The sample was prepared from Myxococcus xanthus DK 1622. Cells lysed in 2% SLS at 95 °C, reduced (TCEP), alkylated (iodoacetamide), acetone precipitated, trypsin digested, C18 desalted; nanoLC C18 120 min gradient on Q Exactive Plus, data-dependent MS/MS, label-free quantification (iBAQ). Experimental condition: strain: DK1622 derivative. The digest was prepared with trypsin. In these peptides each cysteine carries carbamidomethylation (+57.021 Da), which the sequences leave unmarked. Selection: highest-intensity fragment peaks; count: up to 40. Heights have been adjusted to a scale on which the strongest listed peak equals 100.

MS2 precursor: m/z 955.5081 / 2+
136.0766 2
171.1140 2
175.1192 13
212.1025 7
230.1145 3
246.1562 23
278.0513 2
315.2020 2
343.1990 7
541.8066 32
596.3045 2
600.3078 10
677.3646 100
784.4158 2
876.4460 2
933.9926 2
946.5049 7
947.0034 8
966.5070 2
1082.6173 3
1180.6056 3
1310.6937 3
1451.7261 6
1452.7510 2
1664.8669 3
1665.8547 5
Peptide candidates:
- GTALVDGVDVVQRPQEAR (0.90)
Modifications: none
Molecular formula: C80H136N26O28
Theoretical neutral mass: 1909.0017 Da
Error: -0.0 ppm
Taxon: Myxococcus xanthus
Precursor neutral mass: 1909.002 Da
Assignments: 677.3646 = y12++, 541.8066 = y9++, 246.1562 = y2, 175.1192 = y1, 600.3078 = y5, 947.0034 = p-NH3++, 343.1990 = b4, 212.1025 = b3-H2O, 946.5049 = p-H2O++, 1451.7261 = y13-NH3, 1310.6937 = b13, 1664.8669 = b16, 230.1145 = b3, 1082.6173 = y9, 1180.6056 = y10-NH3, 784.4158 = y14++, 966.5070 = y8-NH3, 596.3045 = b7-H2O, 315.2020 = a4